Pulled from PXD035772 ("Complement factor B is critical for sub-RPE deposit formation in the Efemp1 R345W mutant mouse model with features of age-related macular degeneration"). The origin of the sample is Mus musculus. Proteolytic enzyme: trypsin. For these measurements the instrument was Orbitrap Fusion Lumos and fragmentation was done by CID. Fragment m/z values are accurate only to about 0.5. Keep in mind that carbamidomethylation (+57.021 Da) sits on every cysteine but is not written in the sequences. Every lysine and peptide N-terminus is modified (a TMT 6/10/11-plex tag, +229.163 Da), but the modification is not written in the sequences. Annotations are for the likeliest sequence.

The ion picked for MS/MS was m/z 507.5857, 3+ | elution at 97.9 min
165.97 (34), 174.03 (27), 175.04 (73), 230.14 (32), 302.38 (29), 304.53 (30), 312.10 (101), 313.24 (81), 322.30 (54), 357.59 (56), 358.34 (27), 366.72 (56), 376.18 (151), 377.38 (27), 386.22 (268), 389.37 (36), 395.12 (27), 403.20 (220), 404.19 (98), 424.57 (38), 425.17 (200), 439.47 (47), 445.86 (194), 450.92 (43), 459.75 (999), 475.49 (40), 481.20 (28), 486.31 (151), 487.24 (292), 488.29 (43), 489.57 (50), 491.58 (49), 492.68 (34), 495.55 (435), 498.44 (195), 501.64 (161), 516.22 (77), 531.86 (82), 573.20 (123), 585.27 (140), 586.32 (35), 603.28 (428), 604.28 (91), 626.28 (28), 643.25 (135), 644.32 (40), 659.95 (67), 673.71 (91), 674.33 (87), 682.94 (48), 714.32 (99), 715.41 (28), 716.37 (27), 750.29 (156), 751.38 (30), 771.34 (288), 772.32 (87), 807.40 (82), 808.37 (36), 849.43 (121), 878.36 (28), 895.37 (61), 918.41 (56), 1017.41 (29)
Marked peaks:
175.04  y1+
312.10  y2+
357.59  y5++
366.72  b5-H2O++
376.18  b5++
386.22  y6++
395.12  b6-H2O++
425.17  y3+
459.75  y7++
501.64  precursor-H2O+++
516.22  b3+
531.86  y9++
585.27  b4-H2O+
586.32  b4-H2O+ isotope
603.28  b4+
604.28  b4+ isotope
626.28  y4-NH3+
643.25  y4+
644.32  y4+ isotope
673.71  b10++
714.32  y5+
715.41  y5+ isotope
750.29  b5+
751.38  b5+ isotope
771.34  y6+
772.32  y6+ isotope
807.40  b6+
808.37  b6+ isotope
878.36  b7+
918.41  y7+
Possible peptides:
1. NDGSFGAW[+31.9898]LHR [0.90]
Modifications: dioxidation on W8
Calculated monoisotopic mass: 1519.7371 Da
Bond coverage: 9 of 10
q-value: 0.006
Organism: Mus musculus
Neutral mass: 1519.735 Da
Order taken from the database: N1-D2